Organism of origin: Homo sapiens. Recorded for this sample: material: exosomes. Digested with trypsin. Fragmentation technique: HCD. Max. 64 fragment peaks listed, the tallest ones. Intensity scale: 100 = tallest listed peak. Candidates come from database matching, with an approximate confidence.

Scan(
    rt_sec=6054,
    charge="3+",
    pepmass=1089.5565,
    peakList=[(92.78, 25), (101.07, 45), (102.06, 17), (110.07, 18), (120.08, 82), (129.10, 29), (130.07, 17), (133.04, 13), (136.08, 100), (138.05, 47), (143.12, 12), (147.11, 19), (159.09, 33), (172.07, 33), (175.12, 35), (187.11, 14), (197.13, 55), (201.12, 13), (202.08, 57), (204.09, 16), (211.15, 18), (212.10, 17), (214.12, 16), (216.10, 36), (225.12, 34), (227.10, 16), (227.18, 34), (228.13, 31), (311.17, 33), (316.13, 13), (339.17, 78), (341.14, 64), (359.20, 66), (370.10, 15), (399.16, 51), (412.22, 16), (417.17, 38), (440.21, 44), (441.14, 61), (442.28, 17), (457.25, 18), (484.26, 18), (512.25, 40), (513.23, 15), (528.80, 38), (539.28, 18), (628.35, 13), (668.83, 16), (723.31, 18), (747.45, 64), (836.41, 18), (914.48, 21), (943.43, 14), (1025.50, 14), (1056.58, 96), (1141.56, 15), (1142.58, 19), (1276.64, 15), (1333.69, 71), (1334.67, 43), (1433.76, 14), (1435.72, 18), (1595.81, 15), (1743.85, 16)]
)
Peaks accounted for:
m/z 102.06: imm. E
m/z 120.08: imm. F
m/z 136.08: imm. Y
m/z 175.12: y1
m/z 202.08: b2
m/z 211.15: internal LP
m/z 214.12: internal NV
m/z 216.10: internal NT
m/z 227.10: internal PE
m/z 227.18: internal LL
m/z 228.13: y4-NH3 2+
m/z 316.13: b3
m/z 341.14: internal PEN
m/z 359.20: y3
m/z 399.16: b4-H2O
m/z 417.17: b4
m/z 440.21: internal NLDP
m/z 512.25: b5-H2O
m/z 513.23: b5-NH3
m/z 528.80: y9 2+
m/z 539.28: internal PENVV
m/z 747.45: y6
m/z 1056.58: y9
m/z 1333.69: y12
m/z 1595.81: y14
Sequence: NSNTLLNLDPENVVFYVGGYPPDFKLPSR with an M+1 precursor
Confidence: 60%
Alternatives: NSNTLLNLDPEN[Deamidated]VVFYVGGYPPDFKLPSR 15%; NSNTLLN[Deamidated]LDPENVVFYVGGYPPDFKLPSR 15%
From protein: Laminin subunit alpha-3 (LAMA3, Q16787)
Protein positions: 2524-2552
Precursor neutral mass: 3265.648 Da (M+1 peak)